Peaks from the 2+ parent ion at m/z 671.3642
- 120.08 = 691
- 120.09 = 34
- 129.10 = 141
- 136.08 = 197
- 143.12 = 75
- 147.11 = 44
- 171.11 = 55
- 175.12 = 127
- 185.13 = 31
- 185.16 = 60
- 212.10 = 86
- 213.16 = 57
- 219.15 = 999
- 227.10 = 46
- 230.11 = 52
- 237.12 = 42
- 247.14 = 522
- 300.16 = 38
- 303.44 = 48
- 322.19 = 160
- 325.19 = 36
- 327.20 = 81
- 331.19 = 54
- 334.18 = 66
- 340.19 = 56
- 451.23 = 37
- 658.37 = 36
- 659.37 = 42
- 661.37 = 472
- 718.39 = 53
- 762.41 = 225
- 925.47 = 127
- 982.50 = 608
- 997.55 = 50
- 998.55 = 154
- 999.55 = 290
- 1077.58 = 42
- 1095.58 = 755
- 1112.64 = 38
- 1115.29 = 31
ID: FVLGYTPLEFR [99%]
Precursor error: +0.7 ppm
Bond coverage: 8 of 10
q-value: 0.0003
Protein match: Possible dehydrogenase (Rv3726, O69693)
Position in protein: 328-338
Precursor neutral mass: 1340.714 Da
Peak identities:
175.12	y1
322.19	y2
451.23	y3
661.37	y5
331.19	y5(2+)
762.41	y6
925.47	y7
982.50	y8
1095.58	y9
247.14	b2
1077.58	y9-H2O
219.15	a2
143.12	internal-LG-CO
171.11	internal-LG
185.16	internal-VL-CO
213.16	internal-VL
334.18	internal-LGY
340.19	internal-PLE
120.08	F immonium
136.08	Y immonium

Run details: Organisms in this study: Homo sapiens and Mycobacterium tuberculosis H37Rv. Conditions of this sample: material: exhaled breath condensate; extract: total protein, trypsin digest. The proteins underwent trypsin digestion. Spectrometer: Q Exactive HF-X.